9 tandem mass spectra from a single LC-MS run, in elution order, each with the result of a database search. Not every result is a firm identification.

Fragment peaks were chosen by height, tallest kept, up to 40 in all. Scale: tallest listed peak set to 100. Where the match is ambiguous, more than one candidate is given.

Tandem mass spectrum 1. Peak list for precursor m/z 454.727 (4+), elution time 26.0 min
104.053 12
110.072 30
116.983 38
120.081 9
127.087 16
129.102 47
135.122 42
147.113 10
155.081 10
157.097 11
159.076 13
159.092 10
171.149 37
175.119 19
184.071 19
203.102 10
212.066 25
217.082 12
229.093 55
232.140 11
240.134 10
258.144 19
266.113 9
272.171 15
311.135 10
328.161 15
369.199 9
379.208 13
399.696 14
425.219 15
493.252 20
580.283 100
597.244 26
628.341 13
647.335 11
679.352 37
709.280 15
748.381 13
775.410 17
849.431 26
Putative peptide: MAHEGALTGVTTDQKEK - 90%
Mods: none | Calculated mass: 1814.8833 Da | Bond coverage: 5 of 16 | Protein: Titin (Ttn, A2ASS6) | Position in protein: 1828-1844 | Protein's organism: Mus musculus
Interpreted peaks:
104.053 12 Imm-M
110.072 30 Imm-H
116.983 38 none
120.081 9 none
127.087 16 none
129.102 47 y1-H2O
135.122 42 none
147.113 10 y1
155.081 10 none
157.097 11 none
159.076 13 none
159.092 10 none
171.149 37 none
175.119 19 none
184.071 19 none
203.102 10 none
212.066 25 none
217.082 12 none
229.093 55 none
232.140 11 none
240.134 10 none
258.144 19 y2-H2O
266.113 9 none
272.171 15 none
311.135 10 none
328.161 15 none
369.199 9 none
379.208 13 none
399.696 14 none
425.219 15 y7^2
493.252 20 none
580.283 100 none
597.244 26 b6
628.341 13 none
647.335 11 y5
679.352 37 none
709.280 15 none
748.381 13 y6
775.410 17 none
849.431 26 y7

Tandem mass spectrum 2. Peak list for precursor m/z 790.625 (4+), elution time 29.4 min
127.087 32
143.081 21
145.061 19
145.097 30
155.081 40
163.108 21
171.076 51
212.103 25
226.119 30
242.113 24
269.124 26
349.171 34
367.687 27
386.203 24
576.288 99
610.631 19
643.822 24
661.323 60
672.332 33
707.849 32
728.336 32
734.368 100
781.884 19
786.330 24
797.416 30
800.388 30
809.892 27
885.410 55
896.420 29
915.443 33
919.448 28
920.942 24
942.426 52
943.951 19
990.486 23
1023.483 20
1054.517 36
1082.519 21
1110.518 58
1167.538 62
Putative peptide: not identified

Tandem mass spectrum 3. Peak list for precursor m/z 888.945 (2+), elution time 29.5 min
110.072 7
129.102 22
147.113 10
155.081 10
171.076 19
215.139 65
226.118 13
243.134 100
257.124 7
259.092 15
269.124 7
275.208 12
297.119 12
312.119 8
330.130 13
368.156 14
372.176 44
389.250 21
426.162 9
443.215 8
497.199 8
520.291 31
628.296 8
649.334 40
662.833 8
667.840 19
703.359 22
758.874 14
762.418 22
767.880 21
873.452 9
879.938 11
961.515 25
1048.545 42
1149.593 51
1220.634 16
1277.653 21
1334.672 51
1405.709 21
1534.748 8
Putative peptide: LEEAGGATSAQIEMNKK - 99%
Mods: none | Calculated mass: 1775.8724 Da | Bond coverage: 14 of 16
Interpreted peaks:
110.072 7 none
129.102 22 y1-H2O
147.113 10 y1
155.081 10 none
171.076 19 none
215.139 65 a2
226.118 13 none
243.134 100 b2
257.124 7 internal AGGA
259.092 15 internal EE
269.124 7 none
275.208 12 y2
297.119 12 none
312.119 8 internal EEA-H2O
330.130 13 internal EEA
368.156 14 none
372.176 44 b3
389.250 21 y3
426.162 9 none
443.215 8 b4
497.199 8 none
520.291 31 y4
628.296 8 b7
649.334 40 y5
662.833 8 none
667.840 19 y13^2
703.359 22 y14^2
758.874 14 y15-H2O^2
762.418 22 y6
767.880 21 y15^2
873.452 9 y7-NH3
879.938 11 parent-H2O^2
961.515 25 y8
1048.545 42 y9
1149.593 51 y10
1220.634 16 y11
1277.653 21 y12
1334.672 51 y13
1405.709 21 y14
1534.748 8 y15

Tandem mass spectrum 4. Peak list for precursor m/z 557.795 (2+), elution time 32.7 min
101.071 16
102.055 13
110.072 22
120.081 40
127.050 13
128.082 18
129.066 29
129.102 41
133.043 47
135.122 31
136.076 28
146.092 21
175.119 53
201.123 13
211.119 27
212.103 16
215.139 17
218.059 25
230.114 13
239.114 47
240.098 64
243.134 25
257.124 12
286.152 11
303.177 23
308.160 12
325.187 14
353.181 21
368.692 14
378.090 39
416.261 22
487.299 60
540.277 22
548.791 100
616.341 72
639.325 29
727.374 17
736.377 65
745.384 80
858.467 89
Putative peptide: QQLEEALQR - 99%
Mods: none | Calculated mass: 1113.5778 Da | Bond coverage: 7 of 8 | Protein: Coiled-coil domain-containing protein 194 (Ccdc194, A0A140LIT1) | Position in protein: 156-164 | Protein's organism: Mus musculus
Interpreted peaks:
101.071 16 a1
102.055 13 Imm-E
110.072 22 none
120.081 40 none
127.050 13 none
128.082 18 none
129.066 29 none
129.102 41 none
133.043 47 none
135.122 31 none
136.076 28 none
146.092 21 none
175.119 53 y1
201.123 13 none
211.119 27 none
212.103 16 none
215.139 17 internal LE-CO
218.059 25 none
230.114 13 none
239.114 47 b2-H2O
240.098 64 b2-NH3
243.134 25 internal LE
257.124 12 b2
286.152 11 y2-NH3
303.177 23 y2
308.160 12 none
325.187 14 none
353.181 21 b3-NH3
368.692 14 none
378.090 39 none
416.261 22 y3
487.299 60 y4
540.277 22 none
548.791 100 parent-H2O^2
616.341 72 y5
639.325 29 none
727.374 17 y6-H2O
736.377 65 none
745.384 80 y6
858.467 89 y7

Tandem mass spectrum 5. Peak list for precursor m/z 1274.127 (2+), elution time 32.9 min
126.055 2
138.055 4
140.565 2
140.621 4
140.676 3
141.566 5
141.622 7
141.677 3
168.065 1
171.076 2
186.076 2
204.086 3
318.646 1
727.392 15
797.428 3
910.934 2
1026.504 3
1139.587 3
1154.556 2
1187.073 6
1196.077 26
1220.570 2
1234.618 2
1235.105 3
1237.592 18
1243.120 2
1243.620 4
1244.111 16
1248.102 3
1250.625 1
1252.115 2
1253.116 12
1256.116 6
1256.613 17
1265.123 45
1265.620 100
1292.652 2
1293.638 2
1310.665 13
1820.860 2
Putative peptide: GSTGPAGIRGPNGDAGRP(+15.99)GEPGLMGPR - 60%
Interpreted peaks:
126.055 2 none
138.055 4 none
140.565 2 none
140.621 4 none
140.676 3 none
141.566 5 none
141.622 7 none
141.677 3 none
168.065 1 none
171.076 2 internal P(+15.99)G
186.076 2 none
204.086 3 none
318.646 1 none
727.392 15 y7
797.428 3 b9
910.934 2 b20^2
1026.504 3 y10
1139.587 3 none
1154.556 2 none
1187.073 6 b26^2
1196.077 26 none
1220.570 2 b14-NH3
1234.618 2 none
1235.105 3 none
1237.592 18 b14
1243.120 2 none
1243.620 4 none
1244.111 16 none
1248.102 3 none
1250.625 1 none
1252.115 2 none
1253.116 12 none
1256.116 6 none
1256.613 17 none
1265.123 45 parent-H2O^2
1265.620 100 parent-NH3^2
1292.652 2 y13-H2O
1293.638 2 y13-NH3
1310.665 13 y13
1820.860 2 b20

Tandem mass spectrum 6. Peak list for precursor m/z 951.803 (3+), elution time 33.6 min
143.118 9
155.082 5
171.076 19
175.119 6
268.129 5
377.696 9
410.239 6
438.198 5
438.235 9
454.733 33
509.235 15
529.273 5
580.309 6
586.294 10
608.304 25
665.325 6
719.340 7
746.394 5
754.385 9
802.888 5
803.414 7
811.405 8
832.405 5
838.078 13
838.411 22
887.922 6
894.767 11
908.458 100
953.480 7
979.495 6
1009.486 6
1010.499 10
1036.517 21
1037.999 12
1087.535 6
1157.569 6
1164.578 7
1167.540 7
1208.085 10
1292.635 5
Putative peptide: none found

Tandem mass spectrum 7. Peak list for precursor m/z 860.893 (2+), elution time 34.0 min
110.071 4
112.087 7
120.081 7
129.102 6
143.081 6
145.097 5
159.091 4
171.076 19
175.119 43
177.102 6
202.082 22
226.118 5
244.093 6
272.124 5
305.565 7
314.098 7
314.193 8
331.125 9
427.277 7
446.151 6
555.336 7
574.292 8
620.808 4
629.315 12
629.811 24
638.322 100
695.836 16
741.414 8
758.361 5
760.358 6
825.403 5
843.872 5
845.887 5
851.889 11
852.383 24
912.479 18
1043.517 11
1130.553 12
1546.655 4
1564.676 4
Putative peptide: SNEDQSMGNWQIRR - 90%
Mods: none | Calculated mass: 1719.7747 Da | Bond coverage: 5 of 13 | Protein: Prelamin-A/C (Lmna, P48678) | Position in protein: 458-471 | Protein's organism: Mus musculus
Interpreted peaks:
110.071 4 none
112.087 7 Imm-R-NH3
120.081 7 none
129.102 6 none
143.081 6 none
145.097 5 none
159.091 4 Imm-W
171.076 19 none
175.119 43 y1
177.102 6 none
202.082 22 b2
226.118 5 none
244.093 6 internal NE
272.124 5 none
305.565 7 none
314.098 7 b3-NH3
314.193 8 y2-NH3
331.125 9 b3
427.277 7 y3-NH3
446.151 6 b4
555.336 7 y4-NH3
574.292 8 y9^2
620.808 4 none
629.315 12 y10-H2O^2
629.811 24 y10-NH3^2
638.322 100 y10^2
695.836 16 y11^2
741.414 8 y5-NH3
758.361 5 none
760.358 6 y12^2
825.403 5 none
843.872 5 none
845.887 5 none
851.889 11 parent-H2O^2
852.383 24 parent-NH3^2
912.479 18 y7-NH3
1043.517 11 y8-NH3
1130.553 12 y9-NH3
1546.655 4 b13
1564.676 4 none

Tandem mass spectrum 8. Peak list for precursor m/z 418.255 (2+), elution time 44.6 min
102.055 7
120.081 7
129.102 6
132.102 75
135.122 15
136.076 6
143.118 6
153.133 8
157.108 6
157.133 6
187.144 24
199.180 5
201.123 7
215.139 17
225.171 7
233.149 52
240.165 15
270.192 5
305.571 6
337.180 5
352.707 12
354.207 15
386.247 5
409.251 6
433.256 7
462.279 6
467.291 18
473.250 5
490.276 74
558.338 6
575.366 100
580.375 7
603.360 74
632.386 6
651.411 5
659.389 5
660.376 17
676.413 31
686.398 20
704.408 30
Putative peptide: RLYGITI - 95%
Mods: none | Calculated mass: 834.4963 Da | Bond coverage: 5 of 6
Interpreted peaks:
102.055 7 none
120.081 7 none
129.102 6 none
132.102 75 y1
135.122 15 none
136.076 6 Imm-Y
143.118 6 none
153.133 8 none
157.108 6 none
157.133 6 none
187.144 24 none
199.180 5 none
201.123 7 none
215.139 17 y2-H2O
225.171 7 none
233.149 52 y2
240.165 15 none
270.192 5 b2
305.571 6 none
337.180 5 none
352.707 12 b6^2
354.207 15 none
386.247 5 none
409.251 6 parent-H2O^2
433.256 7 b3
462.279 6 a4
467.291 18 none
473.250 5 b4-NH3
490.276 74 b4
558.338 6 none
575.366 100 a5
580.375 7 none
603.360 74 b5
632.386 6 none
651.411 5 none
659.389 5 none
660.376 17 none
676.413 31 a6
686.398 20 b6-H2O
704.408 30 b6

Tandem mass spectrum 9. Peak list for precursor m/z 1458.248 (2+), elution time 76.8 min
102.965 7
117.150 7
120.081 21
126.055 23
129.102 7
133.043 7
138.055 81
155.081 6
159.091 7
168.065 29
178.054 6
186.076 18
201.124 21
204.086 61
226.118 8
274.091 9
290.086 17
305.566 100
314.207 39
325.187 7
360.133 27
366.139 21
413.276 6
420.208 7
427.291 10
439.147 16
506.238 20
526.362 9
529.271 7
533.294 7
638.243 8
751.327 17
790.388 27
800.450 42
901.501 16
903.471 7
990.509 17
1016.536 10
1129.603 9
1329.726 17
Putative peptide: FMC(+57.02)AQLPNPVLDSISIIDTPGILSGEK - 90%
Mods: carbamidomethylation on C3 | Calculated mass: 2914.4820 Da | Bond coverage: 10 of 26 | Protein: EH domain-containing protein 1 (Ehd1, Q9WVK4) | Position in protein: 136-162 | Protein's organism: Mus musculus
Interpreted peaks:
102.965 7 none
117.150 7 none
120.081 21 Imm-F
126.055 23 none
129.102 7 y1-H2O
133.043 7 Imm-C(cam)
138.055 81 none
155.081 6 none
159.091 7 none
168.065 29 none
178.054 6 none
186.076 18 none
201.124 21 none
204.086 61 none
226.118 8 none
274.091 9 none
290.086 17 none
305.566 100 none
314.207 39 internal ISI
325.187 7 internal LPN
360.133 27 internal C(+57.02)AQ
366.139 21 none
413.276 6 none
420.208 7 y4
427.291 10 internal ISII
439.147 16 b3
506.238 20 none
526.362 9 none
529.271 7 none
533.294 7 y5
638.243 8 b5
751.327 17 b6
790.388 27 none
800.450 42 y8
901.501 16 y9
903.471 7 none
990.509 17 none
1016.536 10 y10
1129.603 9 y11
1329.726 17 y13

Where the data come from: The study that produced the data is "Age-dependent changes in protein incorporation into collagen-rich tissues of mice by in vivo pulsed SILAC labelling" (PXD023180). The material is from Mus musculus. Proteolytic enzyme: trypsin. Fragmentation method: HCD.